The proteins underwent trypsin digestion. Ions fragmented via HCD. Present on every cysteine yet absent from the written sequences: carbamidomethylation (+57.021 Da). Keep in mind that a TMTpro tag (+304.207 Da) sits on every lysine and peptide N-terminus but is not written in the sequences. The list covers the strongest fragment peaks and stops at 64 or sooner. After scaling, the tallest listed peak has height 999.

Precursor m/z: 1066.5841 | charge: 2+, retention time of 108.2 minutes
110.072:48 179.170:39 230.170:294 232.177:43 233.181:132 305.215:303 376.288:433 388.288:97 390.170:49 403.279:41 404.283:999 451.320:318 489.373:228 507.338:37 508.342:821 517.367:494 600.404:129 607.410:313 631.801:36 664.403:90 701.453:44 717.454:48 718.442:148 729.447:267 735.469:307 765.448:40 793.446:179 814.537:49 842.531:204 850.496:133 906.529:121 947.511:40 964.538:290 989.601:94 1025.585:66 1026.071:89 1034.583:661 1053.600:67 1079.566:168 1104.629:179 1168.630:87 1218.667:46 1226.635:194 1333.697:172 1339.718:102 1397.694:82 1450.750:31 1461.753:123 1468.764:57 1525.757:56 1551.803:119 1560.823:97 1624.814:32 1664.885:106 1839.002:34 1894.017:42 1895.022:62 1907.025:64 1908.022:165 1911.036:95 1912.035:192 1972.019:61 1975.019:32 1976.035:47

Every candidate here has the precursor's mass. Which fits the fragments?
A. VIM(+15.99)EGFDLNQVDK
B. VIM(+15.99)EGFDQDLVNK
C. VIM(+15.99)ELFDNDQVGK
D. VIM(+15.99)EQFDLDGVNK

C fits best. b and y ion matches: 7 for A, 7 for B, 20 for C and 7 for D.

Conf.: secure, 99%
Ion assignments: y1+ +K at 451.320; y2+ +G at 508.342; y3+ +V at 607.410; y4+ +Q at 735.469; y5+ +D at 850.496; y6+ +N at 964.538; y7+ +D at 1079.566; y8+ +F at 1226.635; y9+ +L at 1339.718; y10+ +E at 1468.764; b1+ +V at 404.283; b2+ +I at 517.367; b3+ +M(+15.99) at 664.403; b4+ +E at 793.446; b5+ +L at 906.529; b6+ +F at 1053.600; b7+ +D at 1168.630; b9+ +ND at 1397.694; b10+ +Q at 1525.757; b11+ +V at 1624.814; y4-H2O+ at 717.454; y4-NH3+ at 718.442; y6-NH3+ at 947.511; y10-H2O+ at 1450.750; y11-CH4SO+ at 1551.803; y12-CH4SO+ at 1664.885; b3-CH4SO+ at 600.404; b4-CH4SO+ at 729.447; b5-CH4SO+ at 842.531; b6-CH4SO+ at 989.601; b7-CH4SO+ at 1104.629; b8-CH4SO+ at 1218.667; b9-CH4SO+ at 1333.697; b10-CH4SO+ at 1461.753; b11-CH4SO+ at 1560.823; a1+ at 376.288; a2+ at 489.373; a4+ at 765.448; precursor-CH4SO++ at 1034.583; internal IM(+15.99)E at 390.170; cleaved tag at 305.215